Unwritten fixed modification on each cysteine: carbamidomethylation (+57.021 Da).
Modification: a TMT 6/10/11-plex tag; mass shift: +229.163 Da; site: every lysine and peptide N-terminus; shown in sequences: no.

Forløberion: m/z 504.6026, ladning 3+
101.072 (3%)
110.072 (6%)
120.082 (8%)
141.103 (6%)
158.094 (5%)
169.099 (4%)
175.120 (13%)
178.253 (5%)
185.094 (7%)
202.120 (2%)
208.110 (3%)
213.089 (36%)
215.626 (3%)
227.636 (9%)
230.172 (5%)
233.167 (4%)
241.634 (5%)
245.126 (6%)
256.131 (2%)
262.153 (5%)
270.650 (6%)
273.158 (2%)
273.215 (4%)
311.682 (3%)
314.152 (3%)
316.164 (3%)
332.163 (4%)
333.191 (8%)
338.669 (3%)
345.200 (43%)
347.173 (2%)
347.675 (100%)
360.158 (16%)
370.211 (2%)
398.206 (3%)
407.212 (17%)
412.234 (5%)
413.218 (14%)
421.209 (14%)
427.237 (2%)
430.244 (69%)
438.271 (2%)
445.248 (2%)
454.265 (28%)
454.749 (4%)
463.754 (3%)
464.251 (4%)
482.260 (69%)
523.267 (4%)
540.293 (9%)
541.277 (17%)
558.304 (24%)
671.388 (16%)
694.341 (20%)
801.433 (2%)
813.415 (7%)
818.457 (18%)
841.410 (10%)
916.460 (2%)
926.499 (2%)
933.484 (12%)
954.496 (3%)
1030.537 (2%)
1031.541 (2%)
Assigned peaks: 175.120 is y1 +R | 262.153 is y2 +S | 333.191 is y3 +A | 430.244 is y4 +P | 215.626 is y4(2+) | 558.304 is y5 +Q | 671.388 is y6 +I | 818.457 is y7 +F | 933.484 is y8 +D | 1030.537 is y9 +P | 345.200 is b1 +D | 482.260 is b2 +H | 241.634 is b2(2+) | 694.341 is b4 +PD | 347.675 is b4(2+) | 841.410 is b5 +F | 421.209 is b5(2+) | 954.496 is b6 +I | 158.094 is y1-NH3 | 245.126 is y2-NH3 | 316.164 is y3-NH3 | 412.234 is y4-H2O | 413.218 is y4-NH3 | 540.293 is y5-H2O | 541.277 is y5-NH3 | 270.650 is y5-H2O(2+) | 801.433 is y7-NH3 | 916.460 is y8-NH3 | 464.251 is b2-H2O | 338.669 is b4-H2O(2+) | 454.265 is a2 | 813.415 is a5 | 926.499 is a6 | 141.103 is internal PA-CO | 169.099 is internal PA | 185.094 is internal PD-CO | 213.089 is internal PD | 256.131 is internal PAS | 360.158 is internal PDF | 101.072 is immonium Q | 110.072 is immonium H | 120.082 is immonium F | 230.172 is cleaved tag | 1031.541 is y9+i
Top candidate: DHPDFIQPASR, 99%
Chemical formula: C64[13C]4H103N18[15N]O20
Calculated mass: 1510.7731 Da
Precursor mass error: +8.5 ppm
Explained intensity: 89%
Backbone bonds with an ion: 10 of 10
Protein's organism: Desulfitobacterium hafniense
Order not fixed by the main ion series: none

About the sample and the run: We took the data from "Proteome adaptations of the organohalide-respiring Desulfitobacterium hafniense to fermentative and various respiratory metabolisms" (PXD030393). In terms of species, the sample is from Desulfitobacterium hafniense DCB-2. Sample details: strain: DCB-2; material: cells; extract: OFF-Gel peptide fraction; fraction: 03. Peptides were generated by digestion with trypsin. Mass spectrometer: Orbitrap Fusion Lumos. Fragmentation method: HCD.